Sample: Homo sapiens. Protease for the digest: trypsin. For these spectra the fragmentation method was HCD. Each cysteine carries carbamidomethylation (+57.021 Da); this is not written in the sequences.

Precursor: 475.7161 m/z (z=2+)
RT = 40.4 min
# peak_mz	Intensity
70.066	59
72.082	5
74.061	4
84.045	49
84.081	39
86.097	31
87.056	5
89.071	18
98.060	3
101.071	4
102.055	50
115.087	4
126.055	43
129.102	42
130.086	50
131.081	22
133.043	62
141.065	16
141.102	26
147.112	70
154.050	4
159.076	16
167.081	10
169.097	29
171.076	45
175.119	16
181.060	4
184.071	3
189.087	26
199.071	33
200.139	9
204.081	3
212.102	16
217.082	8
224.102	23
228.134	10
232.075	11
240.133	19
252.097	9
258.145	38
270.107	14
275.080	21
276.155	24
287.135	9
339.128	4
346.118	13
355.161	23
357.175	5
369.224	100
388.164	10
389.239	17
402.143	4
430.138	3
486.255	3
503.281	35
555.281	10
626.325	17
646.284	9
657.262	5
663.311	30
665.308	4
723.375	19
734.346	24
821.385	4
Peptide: Q[Deamidated]SACNLEK
Confidence: 99%
Modifications: deamidation on Q1 | Chemical formula: C37H63N11O16S | Precursor mass error: +0.2 ppm | Backbone bonds with an ion: 7 of 7 | From protein: Myosin-9 (MYH9, P35579) | Position in protein: 1434-1441 | Precursor neutral mass: 949.418 Da
Annotated peaks: 84.045 is Imm-E-H2O; 84.081 is Imm-K-NH3; 86.097 is Imm-L/I; 87.056 is Imm-N; 102.055 is a1; 129.102 is y1-H2O; 130.086 is y1-NH3; 133.043 is Imm-C(cam); 147.112 is y1; 189.087 is a2; 199.071 is b2-H2O; 217.082 is b2; 258.145 is y2-H2O; 270.107 is b3-H2O; 276.155 is y2; 346.118 is internal ACN; 357.175 is internal NLE; 388.164 is internal CNL; 389.239 is y3; 430.138 is b4-H2O; 486.255 is y4-NH3; 503.281 is y4; 646.284 is y5-NH3; 657.262 is b6-H2O; 663.311 is y5; 734.346 is y6; 821.385 is y7